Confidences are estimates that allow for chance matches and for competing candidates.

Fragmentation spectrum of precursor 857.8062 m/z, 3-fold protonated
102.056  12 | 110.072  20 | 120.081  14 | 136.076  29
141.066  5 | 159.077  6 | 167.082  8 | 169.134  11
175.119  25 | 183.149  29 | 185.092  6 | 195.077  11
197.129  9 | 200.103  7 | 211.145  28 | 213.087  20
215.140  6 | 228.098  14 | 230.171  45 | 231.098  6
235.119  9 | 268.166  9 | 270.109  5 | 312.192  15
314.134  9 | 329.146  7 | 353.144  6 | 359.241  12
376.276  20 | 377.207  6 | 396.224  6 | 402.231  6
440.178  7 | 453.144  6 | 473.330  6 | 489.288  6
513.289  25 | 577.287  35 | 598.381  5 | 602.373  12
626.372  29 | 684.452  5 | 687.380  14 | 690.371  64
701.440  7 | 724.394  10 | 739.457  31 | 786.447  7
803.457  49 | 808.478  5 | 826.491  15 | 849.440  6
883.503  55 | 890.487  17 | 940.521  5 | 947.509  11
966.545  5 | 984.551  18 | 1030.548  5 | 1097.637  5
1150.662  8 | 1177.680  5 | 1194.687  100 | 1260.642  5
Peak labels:
- y1 +R, 175.119
- y3 +AL, 359.241
- y6 +AQE, 687.380
- y7 +V, 786.447
- y8 +P, 883.503
- y9 +T, 984.551
- y10 +L, 1097.637
- y11 +P, 1194.687
- b1 +[TMT6plex]-M[Oxidation], 377.207
- b3 +AE, 577.287
- b4 +I, 690.371
- b5 +L, 803.457
- b6 +S, 890.487
- b7 +G, 947.509
- y9-18, 966.545
- b3-64, 513.289
- b4-64, 626.372
- b5-64, 739.457
- b6-64, 826.491
- b8-18, 1030.548
- b10-18, 1260.642
- internal-GT-18, 141.066
- internal-GT, 159.077
- internal-VP-28, 169.134
- internal-PL-28, 183.149
- internal-VP, 197.129
- internal-AQ, 200.103
- internal-PL, 211.145
- internal-TE-18, 213.087
- internal-LT, 215.140
- internal-TE, 231.098
- internal-PVA, 268.166
- internal-PLT, 312.192
- internal-AQE, 329.146
- internal-PVAQ, 396.224
- imm E, 102.056
- tag ion, 230.171
Assignment: [TMT6plex]-M[Oxidation]AEILSGTETVPLTPVAQEALR
Estimated probability: 99%
Modifications: a TMT 6/10/11-plex tag on the N-terminus and oxidation on M1; Matched intensity: 75%; Backbone bonds with an ion: 14 of 21; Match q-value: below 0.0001; Organism: Mus musculus; Precursor neutral mass: 2570.397 Da
Further peaks fit a co-eluting peptide: [TMT6plex]-TTGIVLDSGDGVTHNVPIYEGYALPHAIMR (4+, m/z 857.20): b3 489.288, b4 602.373, b5 701.440, y6 724.394

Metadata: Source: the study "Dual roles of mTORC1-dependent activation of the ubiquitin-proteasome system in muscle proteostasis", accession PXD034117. The origin of the sample is Mus musculus. Proteolytic enzyme: trypsin. Data were collected on Q Exactive HF.